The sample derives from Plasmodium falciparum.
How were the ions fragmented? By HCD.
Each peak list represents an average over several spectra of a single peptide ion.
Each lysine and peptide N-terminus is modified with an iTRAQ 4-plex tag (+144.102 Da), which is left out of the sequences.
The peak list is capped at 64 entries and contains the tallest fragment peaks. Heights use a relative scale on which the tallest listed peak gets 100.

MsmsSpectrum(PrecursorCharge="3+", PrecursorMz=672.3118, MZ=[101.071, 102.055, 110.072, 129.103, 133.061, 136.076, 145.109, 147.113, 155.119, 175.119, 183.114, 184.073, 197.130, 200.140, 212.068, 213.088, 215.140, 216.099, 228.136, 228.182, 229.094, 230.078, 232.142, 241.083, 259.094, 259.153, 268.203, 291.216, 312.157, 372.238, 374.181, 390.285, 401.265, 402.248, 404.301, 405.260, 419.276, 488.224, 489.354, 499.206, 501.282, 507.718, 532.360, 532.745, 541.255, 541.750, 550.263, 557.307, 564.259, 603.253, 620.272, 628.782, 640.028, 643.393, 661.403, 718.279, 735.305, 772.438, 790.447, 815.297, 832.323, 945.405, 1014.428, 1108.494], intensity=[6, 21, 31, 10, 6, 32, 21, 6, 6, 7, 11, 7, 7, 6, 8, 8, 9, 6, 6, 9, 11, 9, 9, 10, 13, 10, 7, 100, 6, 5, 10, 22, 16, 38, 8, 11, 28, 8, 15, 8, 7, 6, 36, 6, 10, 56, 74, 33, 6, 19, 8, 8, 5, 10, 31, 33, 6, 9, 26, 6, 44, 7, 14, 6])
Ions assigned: 291.216 y_1 | 419.276 y_2 | 532.360 y_3 | 661.403 y_4 | 790.447 y_5 | 259.153 b_1 | 374.181 b_2 | 488.224 b_3 | 603.253 b_4 | 718.279 b_5 | 832.323 b_6 | 945.405 b_7 | 401.265 y_2-18 | 402.248 y_2-17 | 643.393 y_4-18 | 772.438 y_5-18 | 815.297 b_6-17 | 1014.428 b_8-98 | 200.140 internal-NI-28 | 228.136 internal-NI | 230.078 internal-DN | 241.083 internal-EE-18 | 259.094 internal-EE | 101.071 immonium Q | 102.055 immonium E | 145.109 cleaved tag
Top hit: NDNDDNIS(+79.97)LEELQK
Confidence: very strong
Molecular formula: C74[13C]6H132N21[15N]2O35P
Theoretical neutral mass: 2013.9136 Da
Stretches of unproven order: S8-L9